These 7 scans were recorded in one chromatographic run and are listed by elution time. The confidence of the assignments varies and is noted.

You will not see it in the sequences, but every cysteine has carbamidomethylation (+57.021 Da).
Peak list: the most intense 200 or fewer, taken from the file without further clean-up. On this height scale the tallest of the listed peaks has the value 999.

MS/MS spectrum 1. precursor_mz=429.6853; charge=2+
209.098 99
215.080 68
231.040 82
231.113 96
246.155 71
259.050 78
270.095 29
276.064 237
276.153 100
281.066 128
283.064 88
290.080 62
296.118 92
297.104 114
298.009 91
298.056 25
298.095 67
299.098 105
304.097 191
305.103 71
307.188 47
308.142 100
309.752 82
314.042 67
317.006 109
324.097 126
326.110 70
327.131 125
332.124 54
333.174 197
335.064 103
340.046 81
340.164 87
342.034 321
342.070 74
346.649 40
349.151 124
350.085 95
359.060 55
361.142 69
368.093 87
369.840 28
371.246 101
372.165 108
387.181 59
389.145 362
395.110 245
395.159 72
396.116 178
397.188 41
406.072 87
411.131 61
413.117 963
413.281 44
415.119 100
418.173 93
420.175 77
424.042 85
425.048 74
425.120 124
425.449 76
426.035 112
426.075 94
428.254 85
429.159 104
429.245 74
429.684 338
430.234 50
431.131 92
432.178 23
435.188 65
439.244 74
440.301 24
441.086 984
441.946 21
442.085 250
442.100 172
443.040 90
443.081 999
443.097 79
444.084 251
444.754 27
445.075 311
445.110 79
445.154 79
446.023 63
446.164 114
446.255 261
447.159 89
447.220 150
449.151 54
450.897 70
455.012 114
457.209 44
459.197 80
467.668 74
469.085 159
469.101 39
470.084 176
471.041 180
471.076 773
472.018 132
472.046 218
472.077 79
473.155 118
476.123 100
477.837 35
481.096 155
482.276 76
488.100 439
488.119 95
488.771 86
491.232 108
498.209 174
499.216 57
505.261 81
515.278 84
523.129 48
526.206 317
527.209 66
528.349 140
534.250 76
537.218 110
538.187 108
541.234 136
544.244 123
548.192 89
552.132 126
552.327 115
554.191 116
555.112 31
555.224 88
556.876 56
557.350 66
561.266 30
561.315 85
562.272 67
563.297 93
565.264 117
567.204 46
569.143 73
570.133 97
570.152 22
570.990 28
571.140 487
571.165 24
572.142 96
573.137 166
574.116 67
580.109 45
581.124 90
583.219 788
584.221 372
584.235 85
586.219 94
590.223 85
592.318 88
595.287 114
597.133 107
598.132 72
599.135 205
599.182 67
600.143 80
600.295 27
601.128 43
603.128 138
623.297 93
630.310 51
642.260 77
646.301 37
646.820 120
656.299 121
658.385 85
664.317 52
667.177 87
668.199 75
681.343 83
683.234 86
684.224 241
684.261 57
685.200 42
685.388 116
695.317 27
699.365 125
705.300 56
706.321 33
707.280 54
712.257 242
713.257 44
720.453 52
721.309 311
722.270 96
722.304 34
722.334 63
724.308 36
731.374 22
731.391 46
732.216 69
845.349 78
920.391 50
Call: HCDLGEK
Reliability: 0.85
Lower-ranked matches: none
Monoisotopic mass: 857.3702 Da
Share of listed intensity explained: 19%
Bonds covered: 6 of 6
Fragment matches: 270.095: a_2, 276.153: y_2, 298.095: b_2, 333.174: y_3, 395.110: b_3-H2O, 413.117: b_3, 429.684: precursor^2, 446.255: y_4, 498.209: a_4, 499.216: a_4 M+1, 526.206: b_4, 527.209: b_4 M+1, 544.244: y_5-NH3, 555.224: a_5, 583.219: b_5, 584.221: b_5 M+1, 712.257: b_6, 713.257: b_6 M+1, 721.309: y_6

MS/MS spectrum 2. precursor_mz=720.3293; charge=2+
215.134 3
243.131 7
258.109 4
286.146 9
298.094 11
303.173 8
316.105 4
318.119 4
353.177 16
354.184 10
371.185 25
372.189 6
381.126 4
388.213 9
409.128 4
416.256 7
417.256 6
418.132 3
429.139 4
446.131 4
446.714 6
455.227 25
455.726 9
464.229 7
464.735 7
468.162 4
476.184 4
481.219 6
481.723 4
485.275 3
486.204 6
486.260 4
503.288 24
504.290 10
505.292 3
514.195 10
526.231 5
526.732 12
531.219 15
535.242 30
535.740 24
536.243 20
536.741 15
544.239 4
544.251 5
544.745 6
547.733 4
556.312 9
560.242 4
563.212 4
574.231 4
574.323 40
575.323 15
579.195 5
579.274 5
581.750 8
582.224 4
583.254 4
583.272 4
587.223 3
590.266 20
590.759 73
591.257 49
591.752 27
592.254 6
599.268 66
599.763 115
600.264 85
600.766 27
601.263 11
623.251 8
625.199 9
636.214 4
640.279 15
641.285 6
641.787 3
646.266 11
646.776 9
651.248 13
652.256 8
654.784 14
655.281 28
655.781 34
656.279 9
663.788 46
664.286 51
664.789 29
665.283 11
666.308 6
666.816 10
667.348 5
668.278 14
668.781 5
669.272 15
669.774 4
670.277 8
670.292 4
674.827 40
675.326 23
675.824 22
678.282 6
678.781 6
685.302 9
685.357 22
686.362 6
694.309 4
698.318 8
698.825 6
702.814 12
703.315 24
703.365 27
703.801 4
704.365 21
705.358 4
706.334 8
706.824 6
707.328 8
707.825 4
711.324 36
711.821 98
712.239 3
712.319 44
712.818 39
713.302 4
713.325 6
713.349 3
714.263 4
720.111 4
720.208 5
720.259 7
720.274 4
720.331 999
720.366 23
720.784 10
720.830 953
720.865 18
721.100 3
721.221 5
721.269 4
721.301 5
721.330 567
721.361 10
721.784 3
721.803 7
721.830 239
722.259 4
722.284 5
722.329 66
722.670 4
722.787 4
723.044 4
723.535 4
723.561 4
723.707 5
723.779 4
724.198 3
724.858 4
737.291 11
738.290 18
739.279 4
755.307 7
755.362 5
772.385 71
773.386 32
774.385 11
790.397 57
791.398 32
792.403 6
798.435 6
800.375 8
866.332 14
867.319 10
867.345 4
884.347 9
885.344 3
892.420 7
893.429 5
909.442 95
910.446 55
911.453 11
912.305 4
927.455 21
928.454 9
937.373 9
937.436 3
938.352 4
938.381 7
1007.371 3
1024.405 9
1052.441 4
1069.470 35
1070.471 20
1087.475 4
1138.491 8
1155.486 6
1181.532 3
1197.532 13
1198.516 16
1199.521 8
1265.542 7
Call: no reliable match

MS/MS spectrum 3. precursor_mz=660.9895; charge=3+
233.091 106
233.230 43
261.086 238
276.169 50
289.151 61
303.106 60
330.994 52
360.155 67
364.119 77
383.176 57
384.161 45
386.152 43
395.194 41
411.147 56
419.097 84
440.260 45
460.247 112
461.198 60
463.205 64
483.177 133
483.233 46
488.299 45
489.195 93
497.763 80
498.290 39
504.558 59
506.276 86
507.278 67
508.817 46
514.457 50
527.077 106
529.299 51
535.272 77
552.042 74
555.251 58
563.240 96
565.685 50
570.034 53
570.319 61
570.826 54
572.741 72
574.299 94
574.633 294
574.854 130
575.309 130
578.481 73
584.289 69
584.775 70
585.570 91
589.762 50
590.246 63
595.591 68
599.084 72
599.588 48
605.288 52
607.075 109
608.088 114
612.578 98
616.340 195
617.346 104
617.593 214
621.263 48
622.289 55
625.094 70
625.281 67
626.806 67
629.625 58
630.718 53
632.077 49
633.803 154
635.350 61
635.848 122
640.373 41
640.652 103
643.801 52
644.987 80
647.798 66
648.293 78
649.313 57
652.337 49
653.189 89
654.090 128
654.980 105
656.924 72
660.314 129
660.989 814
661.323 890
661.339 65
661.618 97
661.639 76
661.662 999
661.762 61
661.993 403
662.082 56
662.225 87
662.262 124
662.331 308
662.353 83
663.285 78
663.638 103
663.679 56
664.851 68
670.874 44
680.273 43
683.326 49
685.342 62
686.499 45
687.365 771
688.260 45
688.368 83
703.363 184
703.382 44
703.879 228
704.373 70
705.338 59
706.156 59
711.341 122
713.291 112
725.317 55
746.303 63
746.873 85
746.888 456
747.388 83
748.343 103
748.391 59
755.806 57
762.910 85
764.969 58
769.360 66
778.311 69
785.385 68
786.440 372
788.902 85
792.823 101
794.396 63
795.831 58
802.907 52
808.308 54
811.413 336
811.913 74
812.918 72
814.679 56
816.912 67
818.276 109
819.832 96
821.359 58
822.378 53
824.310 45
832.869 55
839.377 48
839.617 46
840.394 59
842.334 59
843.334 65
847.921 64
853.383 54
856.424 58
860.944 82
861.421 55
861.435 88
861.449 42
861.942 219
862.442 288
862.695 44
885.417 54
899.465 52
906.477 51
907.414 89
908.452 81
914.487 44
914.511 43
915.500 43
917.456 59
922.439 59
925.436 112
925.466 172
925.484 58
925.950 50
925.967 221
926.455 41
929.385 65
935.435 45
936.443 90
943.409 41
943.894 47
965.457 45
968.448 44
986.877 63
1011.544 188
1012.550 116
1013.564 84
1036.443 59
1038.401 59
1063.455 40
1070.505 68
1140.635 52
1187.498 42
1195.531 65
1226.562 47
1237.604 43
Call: MEVESHEKPQVAEALQR
Reliability: 0.99
Lower-ranked matches: none
Monoisotopic mass: 1979.9735 Da
Share of listed intensity explained: 34%
Bonds covered: 12 of 16
Fragment matches: 233.091: a_2, 261.086: b_2, 360.155: b_3, 461.198: a_4, 483.177: int. ESHE, 489.195: b_4, 497.763: y_9-NH3^2, 506.276: y_9^2, 570.319: y_10^2, 570.826: y_10^2 M+1, 574.299: y_15^3, 589.762: b_10-NH3^2, 616.340: y_5, 617.346: y_5 M+1, 647.798: b_11^2, 654.980: precursor-H2O^3, 660.989: precursor^3, 661.323: precursor^3 M+1, 683.326: b_12^2, 687.365: y_6, 688.368: y_6 M+1, 703.382: y_12^2, 713.291: b_6, 746.888: y_13^2, 747.388: y_13^2 M+1, 786.440: y_7, 802.907: y_14-NH3^2, 811.413: y_14^2, 811.913: y_14^2 M+1, 824.310: b_7-H2O, 842.334: b_7, 860.944: y_15^2, 861.449: y_15^2 M+1, 914.487: y_8, 925.466: y_16^2, 925.967: y_16^2 M+1, 1011.544: y_9, 1012.550: y_9 M+1, 1195.531: b_10

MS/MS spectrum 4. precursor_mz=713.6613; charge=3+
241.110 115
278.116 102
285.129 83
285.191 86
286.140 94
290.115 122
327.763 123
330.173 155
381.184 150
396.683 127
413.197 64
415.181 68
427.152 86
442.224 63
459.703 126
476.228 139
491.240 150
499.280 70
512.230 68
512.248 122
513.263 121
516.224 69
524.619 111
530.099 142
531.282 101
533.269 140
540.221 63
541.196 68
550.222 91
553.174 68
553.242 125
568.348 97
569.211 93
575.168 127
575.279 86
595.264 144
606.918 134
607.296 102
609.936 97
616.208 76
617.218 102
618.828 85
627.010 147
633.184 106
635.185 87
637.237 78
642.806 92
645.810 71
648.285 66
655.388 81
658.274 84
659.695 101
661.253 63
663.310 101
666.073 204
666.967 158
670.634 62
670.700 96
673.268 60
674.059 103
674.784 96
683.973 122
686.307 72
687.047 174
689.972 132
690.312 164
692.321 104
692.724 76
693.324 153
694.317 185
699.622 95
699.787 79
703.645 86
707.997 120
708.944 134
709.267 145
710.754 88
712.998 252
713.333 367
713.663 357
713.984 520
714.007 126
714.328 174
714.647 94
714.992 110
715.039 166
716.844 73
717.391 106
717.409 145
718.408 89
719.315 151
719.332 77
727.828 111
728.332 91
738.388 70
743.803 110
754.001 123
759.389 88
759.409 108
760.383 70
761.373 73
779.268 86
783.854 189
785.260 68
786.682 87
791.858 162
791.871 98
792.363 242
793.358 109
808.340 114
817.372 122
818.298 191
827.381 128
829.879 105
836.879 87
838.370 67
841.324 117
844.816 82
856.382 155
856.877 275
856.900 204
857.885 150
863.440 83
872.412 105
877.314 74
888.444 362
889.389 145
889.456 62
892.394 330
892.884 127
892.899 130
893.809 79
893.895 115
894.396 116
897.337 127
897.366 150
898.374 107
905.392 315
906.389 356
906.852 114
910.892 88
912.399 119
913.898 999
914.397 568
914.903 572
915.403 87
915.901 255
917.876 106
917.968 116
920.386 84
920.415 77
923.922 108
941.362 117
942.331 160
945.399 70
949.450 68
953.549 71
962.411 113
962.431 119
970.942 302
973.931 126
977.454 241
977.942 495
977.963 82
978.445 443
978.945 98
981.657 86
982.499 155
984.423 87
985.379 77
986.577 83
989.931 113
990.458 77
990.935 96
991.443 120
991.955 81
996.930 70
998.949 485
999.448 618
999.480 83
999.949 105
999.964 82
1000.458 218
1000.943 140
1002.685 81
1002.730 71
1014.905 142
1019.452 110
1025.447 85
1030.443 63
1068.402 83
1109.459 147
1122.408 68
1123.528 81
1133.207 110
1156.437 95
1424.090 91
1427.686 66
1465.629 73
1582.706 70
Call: AAGIDEQENWHEGK[Carbamyl]ENIR
Reliability: 0.85
Lower-ranked matches: none
Monoisotopic mass: 2137.9777 Da
Share of listed intensity explained: 24%
Bonds covered: 11 of 17
Fragment matches: 415.181: int. GIDE, 513.263: y_8^2, 531.282: y_4, 663.310: y_10^2, 707.997: precursor-NH3^3, 713.663: precursor^3, 719.315: b_13^2, 727.828: y_11^2, 728.332: y_11^2 M+1, 759.409: y_6, 791.871: y_12^2, 856.382: y_13^2, 856.877: y_13^2 M+1, 888.444: y_7, 905.392: y_14-NH3^2, 913.898: y_14^2, 914.397: y_14^2 M+1, 914.903: y_14^2 M+2, 915.403: y_14^2 M+3, 917.876: b_16-NH3^2, 973.931: b_17-H2O^2, 989.931: y_16-H2O^2, 998.949: y_16^2, 999.448: y_16^2 M+1, 999.949: y_16^2 M+2, 1000.458: y_16^2 M+3, 1025.447: y_17-H2O^2, 1582.706: y_12

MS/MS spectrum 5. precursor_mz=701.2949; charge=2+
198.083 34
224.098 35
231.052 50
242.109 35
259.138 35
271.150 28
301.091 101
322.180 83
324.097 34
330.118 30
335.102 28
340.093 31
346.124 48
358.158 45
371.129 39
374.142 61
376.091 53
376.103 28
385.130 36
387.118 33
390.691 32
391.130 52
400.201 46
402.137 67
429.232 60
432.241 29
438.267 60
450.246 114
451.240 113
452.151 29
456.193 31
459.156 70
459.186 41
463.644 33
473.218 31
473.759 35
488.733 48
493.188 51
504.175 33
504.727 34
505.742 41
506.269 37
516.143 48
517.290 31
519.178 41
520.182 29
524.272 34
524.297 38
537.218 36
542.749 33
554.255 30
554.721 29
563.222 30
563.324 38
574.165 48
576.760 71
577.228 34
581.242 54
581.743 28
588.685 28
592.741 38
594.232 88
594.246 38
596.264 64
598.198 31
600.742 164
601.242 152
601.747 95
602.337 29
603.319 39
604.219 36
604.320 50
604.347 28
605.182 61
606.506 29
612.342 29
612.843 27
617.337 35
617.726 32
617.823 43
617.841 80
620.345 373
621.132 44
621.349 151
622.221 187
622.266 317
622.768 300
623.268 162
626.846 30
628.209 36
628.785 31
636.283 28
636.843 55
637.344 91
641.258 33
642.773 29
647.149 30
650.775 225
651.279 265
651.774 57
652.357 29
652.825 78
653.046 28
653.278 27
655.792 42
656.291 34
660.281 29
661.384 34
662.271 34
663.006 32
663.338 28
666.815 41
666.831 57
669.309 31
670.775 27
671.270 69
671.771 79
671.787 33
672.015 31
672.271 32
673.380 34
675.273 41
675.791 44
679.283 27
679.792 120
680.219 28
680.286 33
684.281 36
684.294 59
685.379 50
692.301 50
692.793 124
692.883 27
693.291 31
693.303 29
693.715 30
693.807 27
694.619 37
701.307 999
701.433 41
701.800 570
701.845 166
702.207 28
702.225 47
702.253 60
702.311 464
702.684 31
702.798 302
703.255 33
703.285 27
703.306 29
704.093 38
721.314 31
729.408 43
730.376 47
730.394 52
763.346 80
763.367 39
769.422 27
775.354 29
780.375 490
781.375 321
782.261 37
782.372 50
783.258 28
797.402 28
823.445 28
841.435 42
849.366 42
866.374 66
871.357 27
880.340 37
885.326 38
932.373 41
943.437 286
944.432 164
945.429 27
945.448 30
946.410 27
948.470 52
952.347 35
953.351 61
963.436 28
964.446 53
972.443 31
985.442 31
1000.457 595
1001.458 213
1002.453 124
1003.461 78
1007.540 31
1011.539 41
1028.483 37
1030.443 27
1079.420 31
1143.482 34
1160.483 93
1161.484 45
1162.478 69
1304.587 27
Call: TGT[Dehydrated]CGYCGLQFR
Reliability: 0.80
Lower-ranked matches: T[Dehydrated]GTCGYCGLQFR (0.10)
Fragment matches for the first candidate: 224.098: b_3-H2O, 242.109: b_3, 301.091: int. GT[Dehydrated]C, 322.180: y_2, 324.097: int. YC, 390.691: y_6^2, 402.137: b_4, 450.246: y_3, 459.156: b_5, 563.324: y_4, 594.232: a_6, 603.319: y_5-NH3, 604.219: b_6-H2O, 620.345: y_5, 621.349: y_5 M+1, 622.221: b_6, 622.266: y_10^2, 622.768: y_10^2 M+1, 623.268: y_10^2 M+2, 650.775: y_11^2, 651.279: y_11^2 M+1, 692.301: precursor-H2O^2, 692.793: precursor-NH3^2, 693.291: precursor-NH3^2 M+1, 763.346: y_6-NH3, 780.375: y_6, 781.375: y_6 M+1, 782.261: b_7, 782.372: y_6 M+2, 783.258: b_7 M+1, 943.437: y_7, 952.347: b_9, 1000.457: y_8, 1001.458: y_8 M+1, 1002.453: y_8 M+2, 1003.461: y_8 M+3, 1160.483: y_9, 1161.484: y_9 M+1

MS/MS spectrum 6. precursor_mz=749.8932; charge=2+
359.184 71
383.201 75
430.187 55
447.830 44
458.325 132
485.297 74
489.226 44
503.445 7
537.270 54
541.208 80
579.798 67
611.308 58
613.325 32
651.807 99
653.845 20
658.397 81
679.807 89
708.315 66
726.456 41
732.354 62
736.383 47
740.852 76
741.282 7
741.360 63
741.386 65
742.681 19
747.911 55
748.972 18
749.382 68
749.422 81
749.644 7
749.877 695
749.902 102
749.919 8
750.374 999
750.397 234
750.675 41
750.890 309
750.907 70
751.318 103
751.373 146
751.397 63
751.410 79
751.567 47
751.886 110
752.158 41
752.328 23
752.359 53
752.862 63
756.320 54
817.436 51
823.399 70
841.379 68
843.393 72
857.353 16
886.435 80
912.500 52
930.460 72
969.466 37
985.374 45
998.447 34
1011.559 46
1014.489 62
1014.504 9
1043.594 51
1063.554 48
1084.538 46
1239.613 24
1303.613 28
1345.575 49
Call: RW[Oxidation]EVADLQPQLK
Reliability: 0.35
Lower-ranked matches: none
Fragment matches: 359.184: b_2, 611.308: b_10-H2O^2, 726.456: y_6, 741.386: precursor-NH3^2, 749.902: precursor^2, 756.320: b_6-NH3, 886.435: b_7, 912.500: y_8, 1014.504: b_8, 1239.613: b_10

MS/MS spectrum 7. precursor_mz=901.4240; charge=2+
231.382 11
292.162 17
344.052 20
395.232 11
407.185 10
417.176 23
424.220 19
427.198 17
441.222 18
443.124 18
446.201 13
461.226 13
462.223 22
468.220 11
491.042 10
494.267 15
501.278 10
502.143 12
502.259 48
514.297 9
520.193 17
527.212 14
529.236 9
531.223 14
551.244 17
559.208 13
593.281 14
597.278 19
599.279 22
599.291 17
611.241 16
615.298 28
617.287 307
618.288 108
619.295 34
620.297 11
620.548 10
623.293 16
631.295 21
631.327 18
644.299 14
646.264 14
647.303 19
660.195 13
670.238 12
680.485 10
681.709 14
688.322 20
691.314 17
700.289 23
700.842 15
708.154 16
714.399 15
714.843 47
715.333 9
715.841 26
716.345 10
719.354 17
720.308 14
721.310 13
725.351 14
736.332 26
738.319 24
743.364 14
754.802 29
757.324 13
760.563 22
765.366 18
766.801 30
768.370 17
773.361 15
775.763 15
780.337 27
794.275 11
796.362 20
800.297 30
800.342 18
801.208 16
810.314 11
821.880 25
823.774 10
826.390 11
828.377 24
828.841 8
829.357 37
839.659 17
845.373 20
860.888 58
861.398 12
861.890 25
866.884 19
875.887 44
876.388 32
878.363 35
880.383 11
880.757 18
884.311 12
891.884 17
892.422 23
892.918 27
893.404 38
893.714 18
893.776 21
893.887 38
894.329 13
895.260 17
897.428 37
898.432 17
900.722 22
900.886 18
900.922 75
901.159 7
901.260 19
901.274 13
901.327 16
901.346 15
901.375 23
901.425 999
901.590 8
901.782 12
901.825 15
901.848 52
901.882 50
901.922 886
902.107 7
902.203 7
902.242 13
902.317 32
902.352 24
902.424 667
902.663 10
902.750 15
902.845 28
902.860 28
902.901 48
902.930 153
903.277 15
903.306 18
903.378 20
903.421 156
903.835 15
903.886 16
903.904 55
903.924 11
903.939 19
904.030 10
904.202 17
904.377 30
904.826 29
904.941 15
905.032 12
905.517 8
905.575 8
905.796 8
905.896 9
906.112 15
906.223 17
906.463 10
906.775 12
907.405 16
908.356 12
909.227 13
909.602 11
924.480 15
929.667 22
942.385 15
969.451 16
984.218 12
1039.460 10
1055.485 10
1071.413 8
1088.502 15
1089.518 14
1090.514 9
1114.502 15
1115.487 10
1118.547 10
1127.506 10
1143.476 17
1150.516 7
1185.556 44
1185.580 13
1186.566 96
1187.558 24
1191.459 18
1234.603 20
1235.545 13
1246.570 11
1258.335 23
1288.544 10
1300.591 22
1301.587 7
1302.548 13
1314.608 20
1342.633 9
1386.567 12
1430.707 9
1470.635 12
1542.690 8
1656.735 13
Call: [Glu->pyro-Glu]-EVYKDPPLCAWEANK
Reliability: 0.70
Lower-ranked matches: none
Fragment matches: 407.185: int. YKD, 461.226: y_4, 468.220: int. PPLC, 502.259: b_4, 593.281: y_10^2, 599.279: b_5-H2O, 617.287: b_5, 618.288: b_5 M+1, 619.295: b_5 M+2, 620.297: b_5 M+3, 647.303: y_5, 714.843: y_12^2, 757.324: int. PLCAWE, 796.362: y_13^2, 828.377: b_14^2, 878.363: y_7, 892.422: precursor-H2O^2, 892.918: precursor-H2O^2 M+1, 901.425: precursor^2, 906.463: b_8-H2O, 924.480: b_8, 1088.502: y_9, 1185.556: y_10, 1300.591: y_11, 1301.587: y_11 M+1, 1470.635: b_12

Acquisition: Conditions of this sample: organism: Macaca fascicularis; material: sperm. The digesting enzyme was trypsin. Mass spectrometer used: timsTOF Pro.